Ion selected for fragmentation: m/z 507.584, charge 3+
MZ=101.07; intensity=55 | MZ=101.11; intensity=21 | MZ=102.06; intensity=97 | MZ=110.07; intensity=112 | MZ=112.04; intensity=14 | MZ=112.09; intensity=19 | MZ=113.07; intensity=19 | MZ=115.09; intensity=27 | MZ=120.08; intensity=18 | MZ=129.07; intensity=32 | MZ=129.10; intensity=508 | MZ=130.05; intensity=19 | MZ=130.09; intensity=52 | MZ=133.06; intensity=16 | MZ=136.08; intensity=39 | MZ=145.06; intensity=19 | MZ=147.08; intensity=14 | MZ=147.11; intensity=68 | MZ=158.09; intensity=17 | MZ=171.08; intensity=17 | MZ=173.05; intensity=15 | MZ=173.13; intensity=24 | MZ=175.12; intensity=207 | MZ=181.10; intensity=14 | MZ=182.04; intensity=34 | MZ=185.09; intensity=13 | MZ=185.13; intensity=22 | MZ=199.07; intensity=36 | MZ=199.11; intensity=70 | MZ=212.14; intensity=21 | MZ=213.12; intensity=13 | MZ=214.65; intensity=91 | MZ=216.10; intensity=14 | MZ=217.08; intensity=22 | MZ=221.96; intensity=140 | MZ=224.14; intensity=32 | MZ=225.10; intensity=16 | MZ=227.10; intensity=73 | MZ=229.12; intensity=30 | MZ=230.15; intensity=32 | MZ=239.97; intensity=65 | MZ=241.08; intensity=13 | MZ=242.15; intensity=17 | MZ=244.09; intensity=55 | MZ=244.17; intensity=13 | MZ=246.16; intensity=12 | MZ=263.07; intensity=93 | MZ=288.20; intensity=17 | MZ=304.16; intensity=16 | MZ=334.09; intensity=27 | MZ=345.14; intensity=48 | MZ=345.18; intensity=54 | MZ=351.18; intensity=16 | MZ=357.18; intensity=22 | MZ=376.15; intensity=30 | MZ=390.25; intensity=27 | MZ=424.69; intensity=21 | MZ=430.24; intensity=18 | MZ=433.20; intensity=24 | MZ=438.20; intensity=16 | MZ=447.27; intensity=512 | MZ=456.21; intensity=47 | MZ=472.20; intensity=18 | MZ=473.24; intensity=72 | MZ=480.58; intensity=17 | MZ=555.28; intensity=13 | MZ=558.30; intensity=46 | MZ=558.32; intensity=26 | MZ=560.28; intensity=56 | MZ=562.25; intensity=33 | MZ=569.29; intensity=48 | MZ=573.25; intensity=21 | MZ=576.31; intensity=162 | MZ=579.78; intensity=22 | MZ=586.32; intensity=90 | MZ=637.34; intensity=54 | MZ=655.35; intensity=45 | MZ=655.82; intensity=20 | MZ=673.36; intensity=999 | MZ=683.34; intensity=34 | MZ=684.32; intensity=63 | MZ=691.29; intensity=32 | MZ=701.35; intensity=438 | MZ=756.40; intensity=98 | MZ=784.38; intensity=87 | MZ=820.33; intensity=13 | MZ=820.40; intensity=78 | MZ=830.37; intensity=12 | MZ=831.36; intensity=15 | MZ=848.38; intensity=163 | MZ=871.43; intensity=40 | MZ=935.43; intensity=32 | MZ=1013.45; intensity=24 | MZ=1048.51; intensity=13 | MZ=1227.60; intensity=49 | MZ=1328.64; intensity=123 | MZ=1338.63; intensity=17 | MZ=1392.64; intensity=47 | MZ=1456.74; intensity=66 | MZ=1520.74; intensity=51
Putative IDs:
* KTDQLDM[Oxidation]PEGSKR | 99%
PTMs: oxidation on M7 | Molecular formula: C61H105N19O24S | Theoretical neutral mass: 1519.7301 Da | Bonds covered: 11 of 12 | Residues whose order the peaks leave open: S11-K12
Matched peaks:
y6: 673.36
y4: 447.27
b6: 701.35
y1: 175.12
b7: 848.38
y5: 576.31
y12-CH4SO: 1328.64
y7-CH4SO: 756.40
Imm-E: 102.06
internal DM[Oxidation]: 263.07
b5: 586.32
b7-CH4SO: 784.38
y7: 820.40
internal PE: 227.10
b4: 473.24
internal PE-CO: 199.11
b6-NH3: 684.32
internal DQ: 244.09
Imm-Q: 101.07
b3: 345.18
parent: 1520.74
y11-CH4SO: 1227.60
b5-NH3: 569.29
internal TDQ: 345.14
y12: 1392.64
b4-NH3: 456.21
y5-H2O: 558.30
y6-H2O: 655.35
y8-CH4SO: 871.43
internal TD-H2O: 199.07
b6-H2O: 683.34
b2: 230.15
y8: 935.43
y4++: 224.14
internal LDM[Oxidation]: 376.15
internal LD: 229.12
y3: 390.25
a5: 558.32
internal TD: 217.08
y10-H2O++: 579.78
internal DQL: 357.18
a1: 101.11
b7++: 424.69
b2-H2O: 212.14
internal GS: 145.06
Imm-R-NH3: 112.09
internal DQLD: 472.20
y4-NH3: 430.24
internal QL: 242.15
y1-NH3: 158.09
b6++: 351.18
b7-NH3: 831.36
internal DQ-CO: 216.10
b2-NH3: 213.12
y9: 1048.51
b7-H2O: 830.37

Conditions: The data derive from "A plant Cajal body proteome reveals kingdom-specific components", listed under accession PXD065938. The sample derives from Nicotiana benthamiana. Experimental condition: material: leaf; extract: streptavidin-enriched biotinylated proteins; treatment: biotin labelling; method: Q Exactive HF, top7; pooled peak list. Enzyme used for proteolysis: trypsin. Fragments with a clear isotope pattern were recalculated as singly charged ions.